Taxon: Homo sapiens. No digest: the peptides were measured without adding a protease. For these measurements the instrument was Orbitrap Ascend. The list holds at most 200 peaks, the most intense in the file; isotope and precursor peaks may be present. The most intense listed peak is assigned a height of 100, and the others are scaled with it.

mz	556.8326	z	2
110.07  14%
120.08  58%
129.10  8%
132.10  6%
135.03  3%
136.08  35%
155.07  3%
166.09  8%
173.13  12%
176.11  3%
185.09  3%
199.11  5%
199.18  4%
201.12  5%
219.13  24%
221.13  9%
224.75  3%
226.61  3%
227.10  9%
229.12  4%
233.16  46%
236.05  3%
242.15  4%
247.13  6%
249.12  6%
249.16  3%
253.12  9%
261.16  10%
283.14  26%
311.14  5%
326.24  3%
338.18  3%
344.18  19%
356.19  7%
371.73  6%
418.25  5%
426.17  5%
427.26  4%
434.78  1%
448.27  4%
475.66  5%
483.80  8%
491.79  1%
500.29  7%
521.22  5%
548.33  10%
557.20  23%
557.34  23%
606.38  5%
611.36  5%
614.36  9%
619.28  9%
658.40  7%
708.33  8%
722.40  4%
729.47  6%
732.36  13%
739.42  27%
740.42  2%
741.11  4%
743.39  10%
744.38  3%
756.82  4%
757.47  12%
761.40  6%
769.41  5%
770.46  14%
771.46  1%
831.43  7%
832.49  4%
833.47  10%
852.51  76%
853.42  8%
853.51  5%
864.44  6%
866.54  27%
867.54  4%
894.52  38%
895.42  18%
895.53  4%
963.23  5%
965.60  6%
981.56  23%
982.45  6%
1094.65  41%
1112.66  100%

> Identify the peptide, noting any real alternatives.
#1 FLLQRVHSL (confidence 99%)

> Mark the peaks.
y1 132.10
y2 219.13
y3 356.19
y5 611.36
y6 739.42
y7 852.51
y8 965.60
b2 261.16
b5 658.40
b6 757.47
b7 894.52
b8 981.56
y2-H2O 201.12
y3-H2O 338.18
y6-NH3 722.40
a2 233.16
a7 866.54
precursor 1112.66
internal LQ 242.15
imm H 110.07
imm F 120.08
y6 isotope 740.42
y7 isotope 853.51
a7 isotope 867.54
b7 isotope 895.53

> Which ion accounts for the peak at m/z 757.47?
For m/z 757.47, the assignment is b6: the first 6 residues (FLLQRV), charge 1+.

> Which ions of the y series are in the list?
y1, y2, y3, y5, y6, y7 and y8.

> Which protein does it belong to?
Secretory carrier-associated membrane protein 2 (SCAMP2, O15127), residues 281 to 289.

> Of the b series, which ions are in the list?
b2, b5, b6, b7 and b8.